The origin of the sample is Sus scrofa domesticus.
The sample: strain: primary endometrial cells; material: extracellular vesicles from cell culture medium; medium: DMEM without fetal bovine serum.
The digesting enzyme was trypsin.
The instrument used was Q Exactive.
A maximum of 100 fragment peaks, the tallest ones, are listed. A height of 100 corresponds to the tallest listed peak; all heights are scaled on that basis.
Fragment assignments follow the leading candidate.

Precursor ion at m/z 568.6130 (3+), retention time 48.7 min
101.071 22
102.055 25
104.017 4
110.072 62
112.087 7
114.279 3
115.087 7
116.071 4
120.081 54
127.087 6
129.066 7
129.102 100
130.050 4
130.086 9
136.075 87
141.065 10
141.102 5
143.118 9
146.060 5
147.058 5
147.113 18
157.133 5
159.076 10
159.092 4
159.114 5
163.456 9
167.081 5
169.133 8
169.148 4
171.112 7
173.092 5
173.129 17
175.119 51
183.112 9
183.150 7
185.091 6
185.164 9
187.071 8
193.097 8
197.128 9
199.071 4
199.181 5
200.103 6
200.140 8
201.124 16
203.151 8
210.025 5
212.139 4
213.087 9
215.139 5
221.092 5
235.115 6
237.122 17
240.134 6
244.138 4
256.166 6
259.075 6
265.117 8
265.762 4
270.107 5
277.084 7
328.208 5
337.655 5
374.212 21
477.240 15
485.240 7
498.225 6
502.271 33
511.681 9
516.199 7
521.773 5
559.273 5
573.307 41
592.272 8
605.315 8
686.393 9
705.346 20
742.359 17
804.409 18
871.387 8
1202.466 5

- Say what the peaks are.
  101.071  immonium Q
102.055  immonium E
112.087  immonium R-NH3
120.081  immonium F
136.075  immonium Y
175.119  y1
374.212  y3
485.240  y4-NH3
502.271  y4
573.307  y5
686.393  y6
742.359  b6
871.387  b7

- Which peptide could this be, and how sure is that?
  1. KFM(ox)VGYEM(ox)LAQAQR (prob. 0.99)

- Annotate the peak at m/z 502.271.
  Ion: y4. m/z: 502.271. Corresponds to the last 4 residues (QAQR), charge 1+.

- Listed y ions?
  y1, y3, y4, y5 and y6.